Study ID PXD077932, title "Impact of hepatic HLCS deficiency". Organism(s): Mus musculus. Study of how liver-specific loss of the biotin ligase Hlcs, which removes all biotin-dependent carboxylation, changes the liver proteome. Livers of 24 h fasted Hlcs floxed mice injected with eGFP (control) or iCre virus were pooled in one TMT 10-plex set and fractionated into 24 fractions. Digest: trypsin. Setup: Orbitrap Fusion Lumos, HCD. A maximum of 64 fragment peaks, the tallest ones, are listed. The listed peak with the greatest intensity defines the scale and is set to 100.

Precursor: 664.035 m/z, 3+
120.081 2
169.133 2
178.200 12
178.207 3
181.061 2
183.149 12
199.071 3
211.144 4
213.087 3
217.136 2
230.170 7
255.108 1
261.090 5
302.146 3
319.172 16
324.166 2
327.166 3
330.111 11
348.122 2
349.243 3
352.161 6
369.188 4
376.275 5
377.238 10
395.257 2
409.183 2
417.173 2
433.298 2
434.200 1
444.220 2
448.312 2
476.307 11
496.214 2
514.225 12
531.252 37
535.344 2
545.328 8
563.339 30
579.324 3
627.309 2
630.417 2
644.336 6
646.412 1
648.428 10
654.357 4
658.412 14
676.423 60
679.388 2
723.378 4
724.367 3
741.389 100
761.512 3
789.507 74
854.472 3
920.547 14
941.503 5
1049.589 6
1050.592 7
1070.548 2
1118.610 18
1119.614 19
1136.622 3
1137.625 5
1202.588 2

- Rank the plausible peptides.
  (tmt)-FVSILMESIPLPDRGS
Assignment confidence: 0.99

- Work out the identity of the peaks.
  120.081 = immonium F | 183.149 = internal-IP-CO | 211.144 = internal-IP | 213.087 = internal-PD | 230.170 = whole tag | 261.090 = internal-ME | 302.146 = y3-NH3 | 319.172 = y3 | 330.111 = internal-MES-H2O | 348.122 = internal-MES | 349.243 = a1 | 369.188 = internal-PDR | 377.238 = b1 | 417.173 = y4-NH3 | 434.200 = y4 | 448.312 = a2 | 476.307 = b2 | 514.225 = y5-NH3 | 531.252 = y5 | 535.344 = a3 | 545.328 = b3-H2O | 563.339 = b3 | 579.324 = internal-PLPDR | 627.309 = y6-NH3 | 644.336 = y6 | 648.428 = a4 | 658.412 = b4-H2O | 676.423 = b4 | 723.378 = y7-H2O | 724.367 = y7-NH3 | 741.389 = y7 | 761.512 = a5 | 789.507 = b5 | 854.472 = y8 | 920.547 = b6 | 941.503 = y9 | 1049.589 = b7 | 1050.592 = b7 isotope | 1070.548 = y10 | 1118.610 = b8-H2O | 1119.614 = b8-H2O isotope | 1136.622 = b8 | 1137.625 = b8 isotope

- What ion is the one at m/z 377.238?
  Ion: b1. m/z: 377.238. Corresponds to the first residue (F), charge 1+.

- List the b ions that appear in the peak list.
  b1, b2, b3, b4, b5, b6, b7 and b8.